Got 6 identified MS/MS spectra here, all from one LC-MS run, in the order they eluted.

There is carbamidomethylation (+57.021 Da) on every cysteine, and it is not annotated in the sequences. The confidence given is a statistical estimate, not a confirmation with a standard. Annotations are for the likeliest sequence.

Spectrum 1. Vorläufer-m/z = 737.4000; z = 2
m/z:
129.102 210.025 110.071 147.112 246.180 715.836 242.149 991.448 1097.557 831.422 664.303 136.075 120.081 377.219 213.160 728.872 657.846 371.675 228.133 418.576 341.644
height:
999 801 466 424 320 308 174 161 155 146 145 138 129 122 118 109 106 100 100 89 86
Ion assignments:
| m/z | ion |
|---|---|
| 147.112 | y_1 +K |
| 246.180 | y_2 +V |
| 377.219 | y_3 +M |
| 831.422 | y_7 |
| 991.448 | y_8 +C |
| 1097.557 | b_9 |
| 129.102 | y_1-H2O |
| 728.872 | p-NH3²⁺ |
Leading candidate: KLLQCPDELMVK
Estimated confidence: strong

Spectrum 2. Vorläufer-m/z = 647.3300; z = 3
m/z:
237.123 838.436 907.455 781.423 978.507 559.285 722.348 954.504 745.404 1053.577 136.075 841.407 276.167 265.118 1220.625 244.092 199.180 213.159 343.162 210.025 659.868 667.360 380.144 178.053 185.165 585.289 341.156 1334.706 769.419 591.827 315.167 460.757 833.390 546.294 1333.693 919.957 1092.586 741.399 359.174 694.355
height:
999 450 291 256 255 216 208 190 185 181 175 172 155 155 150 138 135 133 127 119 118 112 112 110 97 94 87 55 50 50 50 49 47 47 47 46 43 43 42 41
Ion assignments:
| m/z | ion |
|---|---|
| 276.167 | y_2 +TR |
| 559.285 | y_5 +PGE |
| 722.348 | y_6 +Y |
| 907.455 | y_8 +GK |
| 978.507 | y_9 +A |
| 546.294 | y_10²⁺ +L |
| 1220.625 | y_11 +E |
| 1333.693 | y_12 +I |
| 667.360 | y_12²⁺ |
| 745.404 | y_14²⁺ +GV |
| 838.436 | y_16²⁺ +DA |
| 919.957 | y_17²⁺ +Y |
| 265.118 | b_2 +TY |
| 380.144 | b_3 +D |
| 237.123 | a_2 |
| 185.165 | VI-CO internal |
| 213.159 | VI internal |
| 244.092 | DAG internal |
| 343.162 | DAGV internal |
| 136.075 | Y immonium |
| 1334.706 | y_12 iso1 |
Leading candidate: TYDAGVIELAGKYPGETR
Estimated confidence: very strong

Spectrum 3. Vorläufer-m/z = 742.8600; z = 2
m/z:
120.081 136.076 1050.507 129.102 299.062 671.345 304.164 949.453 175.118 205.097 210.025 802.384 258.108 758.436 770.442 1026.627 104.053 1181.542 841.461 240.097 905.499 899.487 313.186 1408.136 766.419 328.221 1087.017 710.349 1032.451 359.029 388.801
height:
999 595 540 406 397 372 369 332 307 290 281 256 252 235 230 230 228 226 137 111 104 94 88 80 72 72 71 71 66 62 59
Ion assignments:
| m/z | ion |
|---|---|
| 175.118 | y_1 +R |
| 671.345 | y_5 |
| 802.384 | y_6 +M |
| 949.453 | y_7 +F |
| 1050.507 | y_8 +T |
| 1181.542 | y_9 +M |
| 205.097 | b_2 +FG |
| 304.164 | b_3 +V |
| 104.053 | M immonium |
| 120.081 | F immonium |
| 136.076 | Y immonium |
Leading candidate: FGVMTFMGYLYR
Estimated confidence: very strong

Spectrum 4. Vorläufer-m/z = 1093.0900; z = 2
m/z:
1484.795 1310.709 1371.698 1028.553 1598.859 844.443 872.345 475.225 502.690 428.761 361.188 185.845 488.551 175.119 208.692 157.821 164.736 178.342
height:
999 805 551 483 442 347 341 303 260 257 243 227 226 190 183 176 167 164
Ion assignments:
| m/z | ion |
|---|---|
| 175.119 | y_1 +R |
| 844.443 | y_7 |
| 1028.553 | y_9 +AI |
| 1371.698 | y_12 +DDI |
| 1484.795 | y_13 +L |
| 475.225 | b_5 |
Leading candidate: AAQFGLLLDDIAITHLNFGR
Estimated confidence: strong

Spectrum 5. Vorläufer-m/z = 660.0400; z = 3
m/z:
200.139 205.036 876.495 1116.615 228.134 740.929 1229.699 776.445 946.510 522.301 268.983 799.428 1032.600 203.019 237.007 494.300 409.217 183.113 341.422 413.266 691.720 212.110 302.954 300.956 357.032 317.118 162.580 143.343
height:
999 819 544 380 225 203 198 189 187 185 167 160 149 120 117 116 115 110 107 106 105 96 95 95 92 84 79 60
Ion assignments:
| m/z | ion |
|---|---|
| 799.428 | y_6 |
| 946.510 | y_7 +F |
| 1116.615 | y_9 +GI |
| 1229.699 | y_10 +I |
| 228.134 | b_2 +NL |
| 1032.600 | b_10 |
| 200.139 | a_2 |
| 409.217 | SLAH internal |
Leading candidate: NLSLAHLIGIFTEFFKK
Estimated confidence: strong

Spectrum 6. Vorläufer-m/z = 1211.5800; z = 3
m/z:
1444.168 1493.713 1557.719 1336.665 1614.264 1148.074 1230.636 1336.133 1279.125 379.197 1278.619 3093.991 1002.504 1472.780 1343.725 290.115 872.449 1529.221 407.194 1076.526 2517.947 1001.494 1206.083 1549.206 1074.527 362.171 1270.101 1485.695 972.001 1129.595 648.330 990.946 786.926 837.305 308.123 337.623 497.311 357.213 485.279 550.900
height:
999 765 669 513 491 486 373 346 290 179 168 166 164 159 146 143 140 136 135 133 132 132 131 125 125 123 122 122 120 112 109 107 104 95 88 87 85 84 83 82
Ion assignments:
| m/z | ion |
|---|---|
| 872.449 | y_7 |
| 1001.494 | y_8 +E |
| 1129.595 | y_9 +K |
| 1230.636 | y_10 +T |
| 1343.725 | y_11 +I |
| 1472.780 | y_12 +E |
| 1278.619 | y_21²⁺ |
| 1336.133 | y_22²⁺ +D |
| 308.123 | b_3 +YSG |
| 407.194 | b_4 +V |
| 648.330 | b_7 +LGA |
| 1270.101 | y_21-NH3²⁺ |
| 290.115 | b_3-H2O |
| 1493.713 | b_27-H2O²⁺ |
| 379.197 | a_4 |
| 357.213 | SGVL internal |
| 1002.504 | y_8 iso1 |
| 1279.125 | y_21²⁺ iso1 |
Leading candidate: YSGVLGAVSQDFDFGMQCVVEITKENENNLLR
Estimated confidence: strong

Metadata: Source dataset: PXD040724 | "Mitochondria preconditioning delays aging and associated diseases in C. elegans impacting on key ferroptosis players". This sample is of Caenorhabditis elegans origin. The study asks whether mild iron depletion, through frataxin silencing or the iron chelator bipyridine, protects C. elegans against hypoxia-, age- and proteotoxicity-induced neuromuscular decline, possibly by counteracting ferroptosis. Proteomics of worm lysates was used to examine the mechanism. Sample details: material: whole worms; extract: tryptic digest of worm lysate. Proteins were proteolysed with trypsin. Note that the instrument was Q Exactive.